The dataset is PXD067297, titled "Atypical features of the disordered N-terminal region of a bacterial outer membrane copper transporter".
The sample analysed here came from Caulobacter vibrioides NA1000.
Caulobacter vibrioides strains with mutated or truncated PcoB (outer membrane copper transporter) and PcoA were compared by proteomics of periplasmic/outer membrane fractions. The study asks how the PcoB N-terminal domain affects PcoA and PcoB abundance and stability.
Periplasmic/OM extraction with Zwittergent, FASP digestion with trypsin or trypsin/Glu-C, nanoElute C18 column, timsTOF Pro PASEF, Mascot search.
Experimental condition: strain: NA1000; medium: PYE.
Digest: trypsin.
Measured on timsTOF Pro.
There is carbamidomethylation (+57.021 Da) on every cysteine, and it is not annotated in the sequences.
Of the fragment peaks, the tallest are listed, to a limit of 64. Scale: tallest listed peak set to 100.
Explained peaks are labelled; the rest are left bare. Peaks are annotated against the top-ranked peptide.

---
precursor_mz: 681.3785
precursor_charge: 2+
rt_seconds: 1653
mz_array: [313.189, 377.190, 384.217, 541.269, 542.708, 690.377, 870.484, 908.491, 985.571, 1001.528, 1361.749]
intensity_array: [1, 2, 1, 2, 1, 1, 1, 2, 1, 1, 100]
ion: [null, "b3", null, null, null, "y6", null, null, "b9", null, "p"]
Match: GYRPVVVTLSDR (highly likely, 85%) or other (less likely, 15%)
Chemical formula: C60H100N18O18
Error: -2.8 ppm
Explained intensity: 92%
Bond coverage: 3 of 11
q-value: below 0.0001
Source protein: Translocation and assembly module subunit TamA (CCNA_01675, A0A0H3C7Z3)
Protein positions: 257-268
Observed mass: 1360.742 Da
Peptide ends: one end was not made by the enzyme